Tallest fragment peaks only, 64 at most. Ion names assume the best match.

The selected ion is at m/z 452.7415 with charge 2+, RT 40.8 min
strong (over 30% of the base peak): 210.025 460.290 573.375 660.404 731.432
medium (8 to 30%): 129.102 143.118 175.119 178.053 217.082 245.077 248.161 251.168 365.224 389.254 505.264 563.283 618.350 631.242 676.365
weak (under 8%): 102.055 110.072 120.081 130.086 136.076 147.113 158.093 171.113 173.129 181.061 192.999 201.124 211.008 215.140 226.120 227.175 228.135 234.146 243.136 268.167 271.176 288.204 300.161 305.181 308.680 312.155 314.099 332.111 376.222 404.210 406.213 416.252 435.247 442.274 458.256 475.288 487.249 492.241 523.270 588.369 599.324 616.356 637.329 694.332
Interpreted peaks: y1 +R at 175.12, y2 +I at 288.20, y3 +T at 389.25, y4 +A at 460.29, y5 +L at 573.38, y6 +S at 660.40, b2 +DE at 245.08, b3 +S at 332.11, y1-NH3 at 158.09, y2-NH3 at 271.18, y4-H2O at 442.27, b3-H2O at 314.10, a2 at 217.08, immonium E at 102.06
Best hit: DESLATIR
Estimated confidence: secure, 99%
Modifications: none | Calculated mass: 903.4662 Da | Intensity explained: 39% | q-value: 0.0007 | Protein's organism: Chlamydomonas reinhardtii | Observed mass: 903.468 Da | Residues whose order the peaks leave open: D1-E2

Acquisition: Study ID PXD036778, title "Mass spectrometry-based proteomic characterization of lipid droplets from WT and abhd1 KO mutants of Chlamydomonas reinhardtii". The sample was prepared from Chlamydomonas reinhardtii. Enzyme: trypsin. Run on Q Exactive HF.